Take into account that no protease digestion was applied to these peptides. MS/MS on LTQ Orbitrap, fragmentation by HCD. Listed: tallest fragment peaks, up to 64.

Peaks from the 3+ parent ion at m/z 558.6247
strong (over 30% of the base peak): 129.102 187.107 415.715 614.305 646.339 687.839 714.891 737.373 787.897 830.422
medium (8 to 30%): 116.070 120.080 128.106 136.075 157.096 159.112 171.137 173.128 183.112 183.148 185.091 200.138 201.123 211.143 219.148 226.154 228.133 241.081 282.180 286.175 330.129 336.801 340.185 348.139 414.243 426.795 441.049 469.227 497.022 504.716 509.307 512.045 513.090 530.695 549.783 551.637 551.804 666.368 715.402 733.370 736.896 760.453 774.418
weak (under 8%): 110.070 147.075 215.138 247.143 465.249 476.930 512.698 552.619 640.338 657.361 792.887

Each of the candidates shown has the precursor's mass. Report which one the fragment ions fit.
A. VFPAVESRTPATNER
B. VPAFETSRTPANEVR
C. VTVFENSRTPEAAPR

Result: C, VTVFENSRTPEAAPR. b and y ions with a match: 2 for A, 1 for B and 8 for C.

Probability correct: 0.99
Annotated peaks:
m/z 414.24: y4
m/z 640.34: y6
m/z 549.78: y10++
m/z 614.31: y11++
m/z 687.84: y12++
m/z 737.37: y13++
m/z 787.90: y14++
m/z 201.12: b2
m/z 183.11: b2-H2O
m/z 282.18: b3-H2O
m/z 173.13: a2
m/z 552.62: p-H2O+++
m/z 120.08: imm(F)